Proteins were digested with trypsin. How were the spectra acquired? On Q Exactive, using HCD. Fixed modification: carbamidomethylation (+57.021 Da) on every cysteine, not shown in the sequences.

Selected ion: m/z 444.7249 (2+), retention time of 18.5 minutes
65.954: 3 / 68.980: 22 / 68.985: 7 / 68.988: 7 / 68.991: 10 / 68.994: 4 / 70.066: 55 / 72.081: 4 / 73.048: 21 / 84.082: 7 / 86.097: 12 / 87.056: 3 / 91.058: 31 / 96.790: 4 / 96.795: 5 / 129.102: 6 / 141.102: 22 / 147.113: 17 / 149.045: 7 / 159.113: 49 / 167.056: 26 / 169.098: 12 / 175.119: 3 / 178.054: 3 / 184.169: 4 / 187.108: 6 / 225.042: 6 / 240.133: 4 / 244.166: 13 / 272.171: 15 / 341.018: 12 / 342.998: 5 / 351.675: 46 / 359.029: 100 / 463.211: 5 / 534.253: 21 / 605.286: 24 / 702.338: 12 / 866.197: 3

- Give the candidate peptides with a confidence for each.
  SVPAASGGDK
How sure: 99%

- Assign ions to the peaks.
  70.066 imm P
72.081 imm V
84.082 imm K-NH3
129.102 y1-H2O
147.113 y1
159.113 a2
169.098 b2-H2O
187.108 b2
240.133 int(PAA)
351.675 y8++
463.211 y5
534.253 y6
605.286 y7
702.338 y8

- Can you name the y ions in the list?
  y1, y5, y6, y7 and y8.

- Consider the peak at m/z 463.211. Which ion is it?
  For m/z 463.211, the assignment is y5: the last 5 residues (SGGDK), charge 1+.

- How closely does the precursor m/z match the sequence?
  The calculated m/z is 444.7247, so the error is +0.4 ppm.